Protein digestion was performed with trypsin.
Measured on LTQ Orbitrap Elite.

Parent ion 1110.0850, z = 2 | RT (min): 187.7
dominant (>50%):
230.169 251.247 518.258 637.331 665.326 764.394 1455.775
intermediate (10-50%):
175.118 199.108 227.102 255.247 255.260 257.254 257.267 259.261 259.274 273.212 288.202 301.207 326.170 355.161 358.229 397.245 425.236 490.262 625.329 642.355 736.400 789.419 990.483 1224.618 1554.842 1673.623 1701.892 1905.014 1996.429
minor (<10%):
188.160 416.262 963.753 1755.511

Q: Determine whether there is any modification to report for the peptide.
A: Modified: yes (a TMT 6/10/11-plex tag on the N-terminus and carbamidomethylation on C3).

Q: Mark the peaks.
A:
  175.12 y1
  199.11 internal-PE-CO
  227.10 internal-PE
  230.17 intact tag
  273.21 a1
  288.20 y2
  301.21 b1
  326.17 internal-VPE
  355.16 internal-PEQ
  358.23 b2
  416.26 y3
  425.24 internal-VPEV
  490.26 a3
  518.26 b3
  625.33 y5-NH3
  637.33 a4
  642.36 y5
  665.33 b4
  736.40 a5
  764.39 b5
  789.42 y6
  990.48 b7
  1455.78 y12
  1554.84 y13
  1701.89 y14

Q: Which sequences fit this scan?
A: (+229.16)-AGC(+57.02)FVPEVVLEFPEQLR
Match confidence: 0.99